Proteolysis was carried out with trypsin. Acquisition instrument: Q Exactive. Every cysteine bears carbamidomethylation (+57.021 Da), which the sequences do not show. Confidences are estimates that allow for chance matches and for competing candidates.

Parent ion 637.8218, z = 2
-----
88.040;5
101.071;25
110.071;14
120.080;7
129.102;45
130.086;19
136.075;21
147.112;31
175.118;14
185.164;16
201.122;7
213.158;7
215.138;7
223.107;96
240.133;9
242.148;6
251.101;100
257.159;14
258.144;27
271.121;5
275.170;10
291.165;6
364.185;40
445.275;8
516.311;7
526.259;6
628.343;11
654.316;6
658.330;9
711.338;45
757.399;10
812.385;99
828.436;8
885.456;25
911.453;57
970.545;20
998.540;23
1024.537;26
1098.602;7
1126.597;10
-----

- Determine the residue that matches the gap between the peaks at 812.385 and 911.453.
  The distance between the peaks is 99.068, which fits the residue mass of valine (V), 99.068.

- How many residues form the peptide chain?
  A total of 11 residues.

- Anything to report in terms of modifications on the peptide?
  No, nothing to report.

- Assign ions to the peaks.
  101.071 -> immonium Q, 136.075 -> immonium Y, 175.118 -> y1, 185.164 -> int LV-CO, 201.122 -> int VT, 213.158 -> int LV, 223.107 -> a2, 240.133 -> int VTG-H2O, 251.101 -> b2, 258.144 -> int VTG, 364.185 -> b3, 526.259 -> y4, 654.316 -> y5, 711.338 -> y6, 812.385 -> y7, 911.453 -> y8, 1024.537 -> y9

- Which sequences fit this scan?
  SYLVTGQTYSR
Probability: 99%
Could also be: none close

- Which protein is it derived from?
  Adenylosuccinate lyase (ADSL, A0A671WJR6), residues 255 to 265.

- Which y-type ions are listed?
  y1, y4, y5, y6, y7, y8 and y9.

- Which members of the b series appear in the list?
  b2 and b3.